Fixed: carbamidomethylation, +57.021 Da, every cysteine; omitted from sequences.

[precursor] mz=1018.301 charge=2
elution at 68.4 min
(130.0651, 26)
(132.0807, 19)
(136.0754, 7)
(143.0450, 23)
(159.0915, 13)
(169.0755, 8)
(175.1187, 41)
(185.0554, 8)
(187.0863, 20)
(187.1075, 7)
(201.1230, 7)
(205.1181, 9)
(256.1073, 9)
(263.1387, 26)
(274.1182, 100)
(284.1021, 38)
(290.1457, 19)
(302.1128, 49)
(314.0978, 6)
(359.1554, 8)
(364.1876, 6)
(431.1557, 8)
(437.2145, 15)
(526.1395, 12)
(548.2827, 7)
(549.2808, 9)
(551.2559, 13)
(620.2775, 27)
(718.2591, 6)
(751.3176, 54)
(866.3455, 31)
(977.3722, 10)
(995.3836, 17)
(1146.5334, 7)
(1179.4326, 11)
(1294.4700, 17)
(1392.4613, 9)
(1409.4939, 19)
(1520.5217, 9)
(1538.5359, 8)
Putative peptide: DWEDDS[Phospho]DEDMS[Phospho]NFDR
Match confidence: 99%
Bonds covered: 7 of 14
Source protein: Prostaglandin E synthase 3 (Ptges3, Q9R0Q7)
Order not shown by the fragments: D1-W2, D4-M10
Peaks accounted for:
Imm-W 159.0915
y1 175.1187
a2 274.1182
b2-H2O 284.1021
y2 290.1457
b2 302.1128
b3 431.1557
y3 437.2145
y4 551.2559
y5-H3PO4 620.2775
y5 718.2591
y6-H3PO4 751.3176
y7-H3PO4 866.3455
y8-H3PO4 995.3836

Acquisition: Species: Mus musculus. The study tests whether the Src inhibitor peptide TAT-Cx43266-283 acts against lung cancer brain metastasis, using cancer stem cells from the murine LLC lung cancer line in vitro and as intracranial implants in immunocompetent mice. Phosphoproteomics of cells or brain tumour tissue was used to find signalling pathways changed by the peptide. Conditions of this sample: extract: phosphopeptides (titanium dioxide enrichment). The sample was digested using trypsin. MS/MS acquired on Q Exactive.